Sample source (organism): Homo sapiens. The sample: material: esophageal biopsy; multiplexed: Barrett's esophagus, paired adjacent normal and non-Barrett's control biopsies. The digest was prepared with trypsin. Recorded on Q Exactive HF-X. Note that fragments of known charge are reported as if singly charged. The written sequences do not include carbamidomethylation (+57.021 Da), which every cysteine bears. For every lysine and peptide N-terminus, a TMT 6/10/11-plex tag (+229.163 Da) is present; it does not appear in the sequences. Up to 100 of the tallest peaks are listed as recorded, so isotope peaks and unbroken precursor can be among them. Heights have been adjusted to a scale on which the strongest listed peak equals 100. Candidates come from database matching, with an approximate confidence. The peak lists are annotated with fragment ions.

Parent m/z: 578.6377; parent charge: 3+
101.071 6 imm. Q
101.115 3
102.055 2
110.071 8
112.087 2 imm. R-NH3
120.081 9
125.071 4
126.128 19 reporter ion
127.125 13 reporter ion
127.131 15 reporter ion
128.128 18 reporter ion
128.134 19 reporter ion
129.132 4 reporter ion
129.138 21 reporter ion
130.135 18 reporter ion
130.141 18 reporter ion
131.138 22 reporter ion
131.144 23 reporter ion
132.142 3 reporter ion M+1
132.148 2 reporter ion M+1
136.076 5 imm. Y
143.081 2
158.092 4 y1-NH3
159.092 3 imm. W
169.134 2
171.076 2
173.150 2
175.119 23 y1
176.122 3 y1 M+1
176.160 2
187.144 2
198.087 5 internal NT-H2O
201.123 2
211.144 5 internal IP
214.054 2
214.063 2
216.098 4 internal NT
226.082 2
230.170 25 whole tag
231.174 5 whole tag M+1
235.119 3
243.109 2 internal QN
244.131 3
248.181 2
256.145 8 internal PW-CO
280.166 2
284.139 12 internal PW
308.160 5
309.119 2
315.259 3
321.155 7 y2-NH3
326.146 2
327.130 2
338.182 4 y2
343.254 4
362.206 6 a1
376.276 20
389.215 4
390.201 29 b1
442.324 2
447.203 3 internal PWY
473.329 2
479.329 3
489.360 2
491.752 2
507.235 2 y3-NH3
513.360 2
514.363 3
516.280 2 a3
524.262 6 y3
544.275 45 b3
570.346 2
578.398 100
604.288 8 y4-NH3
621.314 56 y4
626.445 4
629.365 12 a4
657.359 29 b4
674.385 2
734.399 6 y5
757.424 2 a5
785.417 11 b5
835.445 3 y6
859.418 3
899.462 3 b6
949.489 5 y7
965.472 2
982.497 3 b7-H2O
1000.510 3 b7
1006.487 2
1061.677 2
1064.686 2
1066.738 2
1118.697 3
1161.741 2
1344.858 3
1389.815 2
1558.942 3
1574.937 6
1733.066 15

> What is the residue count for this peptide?
12 amino acid residues.

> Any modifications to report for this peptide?
No.

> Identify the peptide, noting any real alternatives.
CPGLQNTIPWYR, confident, 99%

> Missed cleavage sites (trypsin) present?
Zero.

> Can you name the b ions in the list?
b1, b3, b4, b5, b6 and b7.

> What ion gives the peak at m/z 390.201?
At m/z 390.201 the ion is b1, which denotes the first residue (C), charge 1+.

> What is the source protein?
IgGFc-binding protein (FCGBP, Q9Y6R7), residues 5265 to 5276.